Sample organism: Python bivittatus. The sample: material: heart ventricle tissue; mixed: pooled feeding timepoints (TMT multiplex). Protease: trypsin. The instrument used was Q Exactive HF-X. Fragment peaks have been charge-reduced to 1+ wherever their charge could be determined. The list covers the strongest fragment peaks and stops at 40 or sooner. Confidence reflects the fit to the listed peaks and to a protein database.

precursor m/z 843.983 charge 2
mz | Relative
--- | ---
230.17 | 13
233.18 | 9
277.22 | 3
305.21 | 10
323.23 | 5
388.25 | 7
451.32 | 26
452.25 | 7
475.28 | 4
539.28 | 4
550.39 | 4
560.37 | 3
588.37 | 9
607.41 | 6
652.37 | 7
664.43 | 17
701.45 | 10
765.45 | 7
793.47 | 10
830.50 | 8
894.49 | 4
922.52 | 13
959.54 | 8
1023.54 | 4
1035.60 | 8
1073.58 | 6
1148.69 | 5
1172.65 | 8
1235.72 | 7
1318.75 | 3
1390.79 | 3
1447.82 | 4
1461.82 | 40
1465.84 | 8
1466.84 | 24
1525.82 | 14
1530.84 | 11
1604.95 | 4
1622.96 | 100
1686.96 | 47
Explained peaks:
451.32	y1 +K[+304.2071]
550.39	y2 +V
607.41	y3 +G
664.43	y4 +G
793.47	y5 +E
922.52	y6 +E
1035.60	y7 +I
1148.69	y8 +L
1235.72	y9 +S
452.25	b1 +[+304.2071]-M[+15.9949]
539.28	b2 +S
652.37	b3 +L
765.45	b4 +I
894.49	b5 +E
1023.54	b6 +E
475.28	b2-CH4SO
588.37	b3-CH4SO
701.45	b4-CH4SO
830.50	b5-CH4SO
959.54	b6-CH4SO
1073.58	b8-CH4SO
1172.65	b9-CH4SO
1686.96	p
305.21	cleaved tag
Match: [+304.2071]-M[+15.9949]SLIEEGGVK[+304.2071]
Conf.: 99%
Modifications: a TMTpro tag on the N-terminus, oxidation on M1 and a TMTpro tag on K10; Formula: C61[13C]14H129N13[15N]4O23S; Matched intensity: 49%; Cleavages seen: 9 of 9; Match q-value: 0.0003; Protein: Alpha-1,4 glucan phosphorylase (PYGL, A0A9F2R5Y2); Location: 429-438; Taxon: Python bivittatus